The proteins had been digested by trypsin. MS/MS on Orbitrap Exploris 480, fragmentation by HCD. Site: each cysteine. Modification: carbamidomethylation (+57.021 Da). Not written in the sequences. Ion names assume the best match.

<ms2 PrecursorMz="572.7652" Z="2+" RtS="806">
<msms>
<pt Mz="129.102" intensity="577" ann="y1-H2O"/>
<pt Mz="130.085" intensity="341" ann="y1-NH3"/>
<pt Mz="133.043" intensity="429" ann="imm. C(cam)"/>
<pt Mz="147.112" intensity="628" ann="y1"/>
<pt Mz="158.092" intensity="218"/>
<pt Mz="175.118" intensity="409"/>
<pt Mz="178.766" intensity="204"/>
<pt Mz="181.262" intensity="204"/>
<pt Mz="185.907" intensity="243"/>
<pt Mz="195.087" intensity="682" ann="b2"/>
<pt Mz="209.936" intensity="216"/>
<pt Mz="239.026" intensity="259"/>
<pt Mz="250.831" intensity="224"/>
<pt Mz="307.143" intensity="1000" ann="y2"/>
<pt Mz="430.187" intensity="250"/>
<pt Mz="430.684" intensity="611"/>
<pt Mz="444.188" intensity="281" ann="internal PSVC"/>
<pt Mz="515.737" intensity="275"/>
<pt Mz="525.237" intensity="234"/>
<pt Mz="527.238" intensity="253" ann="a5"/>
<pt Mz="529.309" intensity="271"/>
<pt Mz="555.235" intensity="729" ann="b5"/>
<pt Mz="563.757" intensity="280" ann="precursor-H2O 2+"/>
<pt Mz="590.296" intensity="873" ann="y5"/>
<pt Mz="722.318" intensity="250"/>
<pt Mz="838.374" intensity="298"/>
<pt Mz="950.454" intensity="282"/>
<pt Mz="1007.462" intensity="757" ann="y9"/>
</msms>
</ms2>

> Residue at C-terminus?
Lysine (K).

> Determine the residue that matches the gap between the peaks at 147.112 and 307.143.
Measured gap 160.031 versus residue mass 160.031: a match to cysteine (C) with carbamidomethylation.

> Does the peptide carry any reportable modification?
No, nothing to report.

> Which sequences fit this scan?
HGCTVPSVCK
Est. probability: 99%